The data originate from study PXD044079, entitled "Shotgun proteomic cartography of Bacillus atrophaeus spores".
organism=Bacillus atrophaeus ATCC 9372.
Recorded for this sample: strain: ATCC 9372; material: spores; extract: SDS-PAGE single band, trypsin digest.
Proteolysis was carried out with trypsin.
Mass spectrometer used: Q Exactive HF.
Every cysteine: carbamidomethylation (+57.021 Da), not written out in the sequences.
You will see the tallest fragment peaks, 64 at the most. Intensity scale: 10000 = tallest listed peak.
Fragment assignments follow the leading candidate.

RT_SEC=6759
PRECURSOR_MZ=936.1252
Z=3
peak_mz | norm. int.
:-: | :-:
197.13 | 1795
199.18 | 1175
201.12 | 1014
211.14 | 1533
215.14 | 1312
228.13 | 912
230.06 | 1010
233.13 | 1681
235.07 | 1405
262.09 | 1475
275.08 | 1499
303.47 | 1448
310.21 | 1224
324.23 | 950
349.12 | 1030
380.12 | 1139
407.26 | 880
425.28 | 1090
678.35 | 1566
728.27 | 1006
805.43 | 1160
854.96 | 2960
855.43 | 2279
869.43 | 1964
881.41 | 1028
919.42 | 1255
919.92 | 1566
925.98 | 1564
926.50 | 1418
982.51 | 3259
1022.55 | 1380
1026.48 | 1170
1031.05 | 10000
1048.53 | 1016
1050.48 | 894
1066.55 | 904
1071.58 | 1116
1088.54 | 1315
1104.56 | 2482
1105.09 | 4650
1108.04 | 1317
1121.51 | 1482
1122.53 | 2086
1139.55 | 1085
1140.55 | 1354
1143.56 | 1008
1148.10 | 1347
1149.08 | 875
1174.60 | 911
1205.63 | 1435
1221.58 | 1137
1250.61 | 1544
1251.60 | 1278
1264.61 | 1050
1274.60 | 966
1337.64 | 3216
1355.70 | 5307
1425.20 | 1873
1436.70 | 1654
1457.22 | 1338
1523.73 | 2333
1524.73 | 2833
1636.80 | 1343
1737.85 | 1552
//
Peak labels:
| m/z | ion |
|---|---|
| 805.43 | y7+ |
| 1048.53 | y9+ +KD |
| 1250.61 | y11+ +SD |
| 1337.64 | y12+ +S |
| 1436.70 | y13+ +V |
| 1523.73 | y14+ +S |
| 1636.80 | y15+ +L |
| 1737.85 | y16+ +T |
| 869.43 | y16++ |
| 925.98 | y17++ +L |
| 982.51 | y18++ +I |
| 1031.05 | y19++ +P |
| 1104.56 | y20++ +F |
| 1148.10 | y21++ +S |
| 1022.55 | y19-NH3++ |
| 380.12 | b3-H2O+ |
| 728.27 | b6-H2O+ |
| 324.23 | int. PIL |
| 349.12 | int. SM(ox)N |
| 1524.73 | y14+ isotope |
Matches: {"YSM(ox)NSFPILTLSVSSDKDSLEDLTK": 0.99}
Modified residues: oxidation on M3
Error: -3.3 ppm
Intensity explained: 39%
Backbone bonds with an ion: 13 of 24
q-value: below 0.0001
Protein: Transporter involved in surfactin self-resistance (BATR1942_00890, A0ABM5LTE9)
Stretches of unproven order: Y1-N4, S15-D16, K17-D18, S19-K25